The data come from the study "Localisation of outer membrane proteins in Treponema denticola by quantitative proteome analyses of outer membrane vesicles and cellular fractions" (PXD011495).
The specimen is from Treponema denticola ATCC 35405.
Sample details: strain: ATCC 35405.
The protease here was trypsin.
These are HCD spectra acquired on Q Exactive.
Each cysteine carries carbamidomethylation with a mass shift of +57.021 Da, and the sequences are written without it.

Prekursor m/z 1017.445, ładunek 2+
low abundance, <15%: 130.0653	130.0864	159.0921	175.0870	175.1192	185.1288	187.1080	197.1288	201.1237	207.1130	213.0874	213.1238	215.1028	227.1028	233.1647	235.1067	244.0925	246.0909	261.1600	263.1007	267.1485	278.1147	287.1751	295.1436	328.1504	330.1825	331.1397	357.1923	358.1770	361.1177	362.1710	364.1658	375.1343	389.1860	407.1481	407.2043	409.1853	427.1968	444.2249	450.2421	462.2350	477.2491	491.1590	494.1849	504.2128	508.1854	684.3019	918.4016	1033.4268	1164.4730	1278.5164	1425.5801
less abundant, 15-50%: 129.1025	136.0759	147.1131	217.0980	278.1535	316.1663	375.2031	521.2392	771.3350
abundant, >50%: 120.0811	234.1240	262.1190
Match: NFLSFFNMDFSYNEMK
Confidence: very high, 99%
PTMs: none
Formula: C94H128N20O27S2
Calculated mass: 2032.8699 Da
Explained intensity: 78%
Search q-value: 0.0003
Species: Treponema denticola
Interpreted peaks:
120.0811: immonium F
129.1025: y1-H2O
130.0864: y1-NH3
136.0759: immonium Y
147.1131: y1
201.1237: internal-LS
207.1130: internal-SF-CO
217.0980: internal-SF-H2O
233.1647: internal-FL-CO
234.1240: a2
235.1067: internal-SF
244.0925: internal-NE
246.0909: internal-NM
261.1600: internal-FL
262.1190: b2
263.1007: internal-DF
267.1485: internal-FF-CO
278.1147: internal-YN
278.1535: y2
295.1436: internal-FF
357.1923: b3-H2O
358.1770: b3-NH3
361.1177: internal-NMD
375.1343: internal-NEM
375.2031: b3
389.1860: y3-H2O
409.1853: internal-FFN
444.2249: b4-H2O
462.2350: b4
494.1849: internal-SYNE
504.2128: y4-NH3
508.1854: internal-FNMD
521.2392: y4
684.3019: y5
771.3350: y6
918.4016: y7
1033.4268: y8
1164.4730: y9
1278.5164: y10
1425.5801: y11